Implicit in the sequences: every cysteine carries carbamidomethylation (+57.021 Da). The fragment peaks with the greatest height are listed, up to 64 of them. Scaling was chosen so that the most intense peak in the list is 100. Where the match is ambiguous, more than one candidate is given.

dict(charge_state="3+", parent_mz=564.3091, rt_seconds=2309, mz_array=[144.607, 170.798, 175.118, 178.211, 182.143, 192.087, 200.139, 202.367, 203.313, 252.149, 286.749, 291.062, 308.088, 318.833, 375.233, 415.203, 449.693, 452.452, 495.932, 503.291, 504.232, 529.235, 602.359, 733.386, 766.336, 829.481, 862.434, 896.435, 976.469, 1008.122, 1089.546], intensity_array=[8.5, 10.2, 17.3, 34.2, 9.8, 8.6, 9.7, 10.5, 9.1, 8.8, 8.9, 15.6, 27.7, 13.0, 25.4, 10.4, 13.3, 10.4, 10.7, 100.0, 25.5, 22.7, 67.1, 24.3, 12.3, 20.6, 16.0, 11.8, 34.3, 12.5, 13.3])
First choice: KALGEAYENLVQTVR
Confidence: high
Other candidates: n/a
Mods: none
Molecular formula: C74H123N21O24
Mass error: +0.3 ppm
Intensity explained: 54%
Bonds covered: 8 of 14
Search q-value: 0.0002
Precursor neutral mass: 1689.905 Da
Residues the ladder does not order: K1-A2, L3-Y7, T13-V14
Peak assignments: 175.118 y_1, 375.233 y_3, 503.291 y_4, 252.149 y_4^2, 602.359 y_5, 829.481 y_7, 200.139 b_2, 733.386 b_7, 862.434 b_8, 976.469 b_9, 1089.546 b_10

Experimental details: Digestion of the proteins employed trypsin. Note that the data were acquired on Orbitrap Fusion Lumos with HCD fragmentation.